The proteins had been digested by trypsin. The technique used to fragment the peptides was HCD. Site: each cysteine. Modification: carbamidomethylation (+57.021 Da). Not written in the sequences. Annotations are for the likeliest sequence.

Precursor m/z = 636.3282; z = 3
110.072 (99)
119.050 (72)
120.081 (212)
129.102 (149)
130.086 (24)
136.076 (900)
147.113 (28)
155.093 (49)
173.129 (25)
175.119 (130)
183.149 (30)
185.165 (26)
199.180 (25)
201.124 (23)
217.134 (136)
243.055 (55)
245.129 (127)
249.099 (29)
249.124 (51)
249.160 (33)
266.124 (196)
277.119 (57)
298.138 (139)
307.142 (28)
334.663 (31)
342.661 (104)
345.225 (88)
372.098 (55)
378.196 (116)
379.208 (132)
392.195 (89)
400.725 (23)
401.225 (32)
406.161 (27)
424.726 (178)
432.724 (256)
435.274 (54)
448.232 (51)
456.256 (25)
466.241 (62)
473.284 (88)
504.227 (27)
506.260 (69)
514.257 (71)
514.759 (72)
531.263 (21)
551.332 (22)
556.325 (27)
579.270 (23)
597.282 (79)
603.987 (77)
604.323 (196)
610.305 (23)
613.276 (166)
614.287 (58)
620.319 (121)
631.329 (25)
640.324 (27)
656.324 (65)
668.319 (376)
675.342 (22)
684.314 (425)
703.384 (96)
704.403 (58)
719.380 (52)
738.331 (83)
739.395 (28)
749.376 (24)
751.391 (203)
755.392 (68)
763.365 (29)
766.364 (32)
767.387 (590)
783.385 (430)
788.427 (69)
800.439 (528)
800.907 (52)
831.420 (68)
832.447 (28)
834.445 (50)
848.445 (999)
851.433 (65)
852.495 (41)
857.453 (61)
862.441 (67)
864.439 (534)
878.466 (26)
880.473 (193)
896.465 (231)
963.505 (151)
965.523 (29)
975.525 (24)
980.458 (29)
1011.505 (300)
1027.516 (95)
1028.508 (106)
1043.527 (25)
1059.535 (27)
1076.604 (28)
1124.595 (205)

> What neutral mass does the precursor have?
Neutral mass = 3 × (m/z − 1.00728) = 1905.963 Da.

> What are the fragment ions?
175.12 y1 | 345.23 y3 | 473.28 y4 | 604.32 y5 | 751.39 y6 | 848.45 y7 | 424.73 y7^2 | 1011.51 y8 | 506.26 y8^2 | 1124.60 y9 | 266.12 b2 | 379.21 b3 | 466.24 b4 | 613.28 b5 | 307.14 b5^2 | 684.31 b6 | 342.66 b6^2 | 783.39 b7 | 392.20 b7^2 | 896.47 b8 | 1059.54 b9 | 456.26 y4-17 | 831.42 y7-17 | 249.10 b2-17 | 448.23 b4-18 | 298.14 b5-18^2 | 620.32 b6-64 | 719.38 b7-64 | 173.13 internal IS-28 | 201.12 internal IS | 217.13 internal PF-28 | 245.13 internal PF | 504.23 internal PFMQ | 110.07 imm(H) | 120.08 imm(F) | 136.08 imm(Y)

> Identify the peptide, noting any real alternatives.
HQISM[Oxidation]AVIYPFMQGLR
Posterior probability: 99%

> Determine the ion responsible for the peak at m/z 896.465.
That peak, m/z 896.465, is b8: the first 8 residues (HQISMAVI), charge 1+.